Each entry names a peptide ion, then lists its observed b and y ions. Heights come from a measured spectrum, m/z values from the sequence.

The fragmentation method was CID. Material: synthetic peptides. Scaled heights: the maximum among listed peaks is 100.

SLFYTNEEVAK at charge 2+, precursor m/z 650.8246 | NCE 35
1) 201.123/7 [b2]
2) 218.150/4 [y2]
3) 317.218/3 [y3]
4) 348.192/21 [b3]
5) 446.261/6 [y4]
6) 511.255/8 [b4]
7) 550.767/100 [y9^2+]
8) 575.304/4 [y5]
9) 607.309/2 [y10^2+]
10) 612.303/5 [b5]
11) 689.346/16 [y6]
12) 790.394/46 [y7]
13) 855.388/2 [b7]
14) 953.457/50 [y8]
15) 984.431/2 [b8]
16) 1083.499/6 [b9]
17) 1100.526/35 [y9]
18) 1154.536/3 [b10]

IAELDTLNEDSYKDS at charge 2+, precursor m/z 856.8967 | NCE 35
1) 314.171/19 [b3]
2) 349.172/29 [y3]
3) 427.255/14 [b4]
4) 512.235/19 [y4]
5) 542.282/22 [b5]
6) 599.267/31 [y5]
7) 643.330/23 [b6]
8) 700.315/4 [y12^2+]
9) 714.294/36 [y6]
10) 746.862/15 [b13^2+]
11) 756.414/47 [b7]
12) 764.836/32 [y13^2+]
13) 800.355/6 [y14^2+]
14) 804.375/99 [b14^2+]
15) 843.337/16 [y7]
16) 870.457/12 [b8]
17) 957.380/100 [y8]
18) 999.499/25 [b9]
19) 1070.464/37 [y9]
20) 1114.526/30 [b10]
21) 1171.511/59 [y10]
22) 1201.558/16 [b11]
23) 1286.538/72 [y11]
24) 1364.622/51 [b12]
25) 1399.622/35 [y12]
26) 1492.717/9 [b13]
27) 1528.665/16 [y13]
28) 1599.702/3 [y14]

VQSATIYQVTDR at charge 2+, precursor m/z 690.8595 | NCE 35
1) 228.134/16 [b2]
2) 315.166/7 [b3]
3) 386.203/4 [b4]
4) 487.251/6 [b5]
5) 490.262/2 [y4]
6) 498.261/2 [y8^2+]
7) 533.780/2 [y9^2+]
8) 577.296/7 [y10^2+]
9) 600.335/4 [b6]
10) 641.325/13 [y11^2+]
11) 894.468/34 [y7]
12) 995.516/31 [y8]
13) 1066.553/20 [y9]
14) 1153.585/100 [y10]

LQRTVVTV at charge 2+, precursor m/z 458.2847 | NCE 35
1) 219.134/57 [y2]
2) 242.150/6 [b2]
3) 299.687/3 [b5^2+]
4) 318.202/9 [y3]
5) 349.221/3 [b6^2+]
6) 398.251/5 [b3]
7) 399.745/68 [b7^2+]
8) 499.299/3 [b4]
9) 518.318/2 [y5]
10) 598.367/24 [b5]
11) 674.420/11 [y6]
12) 697.436/100 [b6]
13) 798.483/20 [b7]
14) 802.478/1 [y7]

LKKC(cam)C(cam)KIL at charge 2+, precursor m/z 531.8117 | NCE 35
1) 242.186/7 [b2]
2) 245.186/4 [y2]
3) 370.281/2 [b3]
4) 373.281/2 [y3]
5) 409.722/18 [b6^2+]
6) 411.222/5 [y6^2+]
7) 466.264/100 [b7^2+]
8) 475.270/17 [y7^2+]
9) 690.343/6 [b5]
10) 693.342/5 [y5]
11) 818.438/8 [b6]
12) 821.437/20 [y6]

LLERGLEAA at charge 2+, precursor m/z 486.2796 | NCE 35
1) 161.092/11 [y2]
2) 227.175/10 [b2]
3) 290.135/3 [y3]
4) 356.218/10 [b3]
5) 373.196/1 [y7^2+]
6) 406.237/10 [b7^2+]
7) 429.738/4 [y8^2+]
8) 441.756/100 [b8^2+]
9) 460.240/3 [y5]
10) 512.319/4 [b4]
11) 569.341/2 [b5]
12) 616.341/4 [y6]
13) 682.425/17 [b6]
14) 745.384/28 [y7]
15) 811.467/39 [b7]
16) 858.468/2 [y8]
17) 882.504/4 [b8]

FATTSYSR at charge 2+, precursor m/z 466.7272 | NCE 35
1) 219.113/33 [b2]
2) 320.160/14 [b3]
3) 357.674/10 [y6^2+]
4) 425.214/14 [y3]
5) 512.246/24 [y4]
6) 613.294/29 [y5]
7) 714.342/100 [y6]

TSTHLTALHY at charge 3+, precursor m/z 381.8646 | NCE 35
1) 182.081/12 [y1]
2) 189.087/15 [b2]
3) 252.134/3 [y4^2+]
4) 270.642/5 [b5^2+]
5) 290.135/5 [b3]
6) 302.658/5 [y5^2+]
7) 319.140/3 [y2]
8) 359.200/17 [y6^2+]
9) 427.194/6 [b4]
10) 427.730/9 [y7^2+]
11) 432.224/4 [y3]
12) 478.253/100 [y8^2+]
13) 481.756/18 [b9^2+]
14) 503.261/19 [y4]
15) 521.769/90 [y9^2+]
16) 540.278/1 [b5]
17) 604.309/13 [y5]
18) 717.393/5 [y6]
19) 825.446/1 [b8]

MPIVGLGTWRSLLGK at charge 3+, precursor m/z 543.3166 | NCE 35
1) 229.101/2 [b2]
2) 342.185/7 [b3]
3) 430.302/2 [y4]
4) 441.253/3 [b4]
5) 480.785/1 [y8^2+]
6) 498.274/2 [b5]
7) 509.296/4 [y9^2+]
8) 517.334/4 [y5]
9) 565.838/2 [y10^2+]
10) 594.348/31 [y11^2+]
11) 611.359/1 [b6]
12) 643.883/33 [y12^2+]
13) 656.366/1 [b12^2+]
14) 700.425/43 [y13^2+]
15) 741.419/2 [b14^2+]
16) 748.951/100 [y14^2+]

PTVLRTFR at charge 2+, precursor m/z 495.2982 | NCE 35
1) 175.119/19 [y1]
2) 199.108/6 [b2]
3) 298.176/4 [b3]
4) 322.187/5 [y2]
5) 346.714/12 [y5^2+]
6) 396.248/8 [y6^2+]
7) 411.260/2 [b4]
8) 423.235/13 [y3]
9) 446.772/8 [y7^2+]
10) 567.361/6 [b5]
11) 579.336/3 [y4]
12) 668.409/3 [b6]
13) 692.420/4 [y5]
14) 791.489/100 [y6]
15) 815.477/19 [b7]

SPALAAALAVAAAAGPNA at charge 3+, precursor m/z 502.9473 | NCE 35
1) 204.098/2 [y2]
2) 301.151/15 [y3]
3) 358.172/100 [y4]
4) 429.209/28 [y5]
5) 440.250/10 [b5]
6) 511.287/7 [b6]
7) 571.283/33 [y7]
8) 582.325/7 [b7]
9) 642.321/1 [y8]
10) 695.409/2 [b8]
11) 741.389/5 [y9]
12) 766.446/12 [b9]
13) 936.551/5 [b11]
14) 1007.588/3 [b12]
15) 1078.625/3 [b13]

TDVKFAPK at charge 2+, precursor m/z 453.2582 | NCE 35
1) 147.113/7 [y1]
2) 217.082/18 [b2]
3) 244.166/20 [y2]
4) 296.160/3 [b5^2+]
5) 315.203/8 [y3]
6) 316.150/6 [b3]
7) 331.679/3 [b6^2+]
8) 345.221/100 [y6^2+]
9) 380.205/2 [b7^2+]
10) 402.734/18 [y7^2+]
11) 444.245/85 [b4]
12) 462.271/30 [y4]
13) 590.366/29 [y5]
14) 591.314/13 [b5]
15) 662.351/21 [b6]
16) 689.434/40 [y6]
17) 759.404/18 [b7]
18) 804.461/2 [y7]

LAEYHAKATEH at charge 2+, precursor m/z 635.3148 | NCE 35
1) 185.128/4 [b2]
2) 285.119/5 [y2]
3) 314.171/20 [b3]
4) 328.672/2 [y6^2+]
5) 386.167/11 [y3]
6) 397.201/17 [y7^2+]
7) 457.204/21 [y4]
8) 477.234/5 [b4]
9) 478.733/51 [y8^2+]
10) 493.259/3 [b9^2+]
11) 543.254/35 [y9^2+]
12) 557.780/38 [b10^2+]
13) 578.773/46 [y10^2+]
14) 585.299/39 [y5]
15) 614.293/70 [b5]
16) 656.336/61 [y6]
17) 685.330/30 [b6]
18) 793.395/88 [y7]
19) 813.425/15 [b7]
20) 884.462/9 [b8]
21) 956.458/28 [y8]
22) 985.510/22 [b9]
23) 1085.501/10 [y9]
24) 1114.553/100 [b10]